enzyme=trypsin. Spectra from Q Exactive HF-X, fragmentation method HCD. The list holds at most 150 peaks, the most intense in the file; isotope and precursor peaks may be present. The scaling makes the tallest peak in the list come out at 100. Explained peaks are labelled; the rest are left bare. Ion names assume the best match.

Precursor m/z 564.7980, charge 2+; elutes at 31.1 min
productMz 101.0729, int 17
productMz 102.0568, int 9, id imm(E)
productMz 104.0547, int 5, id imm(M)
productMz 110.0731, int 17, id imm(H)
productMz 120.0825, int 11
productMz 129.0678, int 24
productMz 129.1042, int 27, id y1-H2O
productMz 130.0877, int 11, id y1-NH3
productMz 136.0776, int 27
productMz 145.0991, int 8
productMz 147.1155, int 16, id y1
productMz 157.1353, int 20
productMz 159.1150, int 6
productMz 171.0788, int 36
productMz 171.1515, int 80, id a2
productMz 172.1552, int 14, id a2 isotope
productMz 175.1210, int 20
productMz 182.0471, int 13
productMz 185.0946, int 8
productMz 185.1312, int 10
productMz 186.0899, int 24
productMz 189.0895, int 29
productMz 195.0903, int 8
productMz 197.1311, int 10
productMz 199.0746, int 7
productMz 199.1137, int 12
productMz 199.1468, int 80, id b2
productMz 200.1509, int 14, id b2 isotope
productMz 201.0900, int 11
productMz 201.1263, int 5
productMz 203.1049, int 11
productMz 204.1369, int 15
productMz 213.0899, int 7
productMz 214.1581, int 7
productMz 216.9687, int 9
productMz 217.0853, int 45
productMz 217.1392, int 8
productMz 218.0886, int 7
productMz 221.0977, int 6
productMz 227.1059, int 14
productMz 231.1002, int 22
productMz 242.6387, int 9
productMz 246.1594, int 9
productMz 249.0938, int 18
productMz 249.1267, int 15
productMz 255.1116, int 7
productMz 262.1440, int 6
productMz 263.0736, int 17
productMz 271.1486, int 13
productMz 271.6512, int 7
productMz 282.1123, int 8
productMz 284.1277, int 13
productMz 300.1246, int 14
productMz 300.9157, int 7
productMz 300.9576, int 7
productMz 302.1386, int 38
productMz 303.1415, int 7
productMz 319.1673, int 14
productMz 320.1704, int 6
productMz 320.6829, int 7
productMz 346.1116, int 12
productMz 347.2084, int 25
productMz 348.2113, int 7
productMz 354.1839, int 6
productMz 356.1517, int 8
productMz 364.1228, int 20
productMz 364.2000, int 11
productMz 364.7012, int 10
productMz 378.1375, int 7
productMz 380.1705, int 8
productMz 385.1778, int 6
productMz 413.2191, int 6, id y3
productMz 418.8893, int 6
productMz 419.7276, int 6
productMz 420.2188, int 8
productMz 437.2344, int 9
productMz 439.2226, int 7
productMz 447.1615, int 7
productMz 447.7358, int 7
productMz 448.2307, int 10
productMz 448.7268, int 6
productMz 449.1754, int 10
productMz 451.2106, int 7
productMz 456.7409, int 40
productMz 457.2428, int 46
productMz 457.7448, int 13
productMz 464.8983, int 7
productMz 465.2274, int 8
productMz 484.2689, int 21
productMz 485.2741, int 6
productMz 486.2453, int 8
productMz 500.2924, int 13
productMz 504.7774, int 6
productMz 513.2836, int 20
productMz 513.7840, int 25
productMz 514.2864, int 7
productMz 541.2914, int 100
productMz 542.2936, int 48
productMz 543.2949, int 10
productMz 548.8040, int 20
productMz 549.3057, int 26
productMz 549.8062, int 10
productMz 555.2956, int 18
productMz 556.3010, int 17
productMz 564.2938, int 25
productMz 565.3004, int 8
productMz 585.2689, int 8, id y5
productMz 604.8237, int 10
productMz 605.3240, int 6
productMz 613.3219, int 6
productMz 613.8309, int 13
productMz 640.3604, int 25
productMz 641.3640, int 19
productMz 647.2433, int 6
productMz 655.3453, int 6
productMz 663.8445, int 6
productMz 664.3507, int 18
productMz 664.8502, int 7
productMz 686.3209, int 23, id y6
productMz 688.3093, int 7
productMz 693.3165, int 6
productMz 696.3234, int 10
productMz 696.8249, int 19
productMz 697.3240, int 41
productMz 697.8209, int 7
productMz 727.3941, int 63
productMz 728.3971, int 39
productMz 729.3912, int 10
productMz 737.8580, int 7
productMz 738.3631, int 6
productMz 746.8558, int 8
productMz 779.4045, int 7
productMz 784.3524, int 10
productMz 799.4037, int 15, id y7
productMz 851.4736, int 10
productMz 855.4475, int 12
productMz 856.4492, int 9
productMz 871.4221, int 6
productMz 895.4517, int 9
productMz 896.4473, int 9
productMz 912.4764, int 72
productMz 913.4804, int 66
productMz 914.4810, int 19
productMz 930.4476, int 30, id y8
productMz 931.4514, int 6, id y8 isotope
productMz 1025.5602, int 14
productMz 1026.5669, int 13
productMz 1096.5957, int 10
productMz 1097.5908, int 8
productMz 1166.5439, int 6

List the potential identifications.
VVMLTGDHEK (confidence 99%)
Probably mixed in: TDM[+15.9949]TEAIGQSVGHTAR/3 at m/z 563.94, with y1 175.1210, b2 217.0853, y2 246.1594, y3 347.2084, b3 364.1228, y4 484.2689, y5 541.2914, y6 640.3604, y7 727.3941, y9 912.4764, y10 1025.5602, y11 1096.5957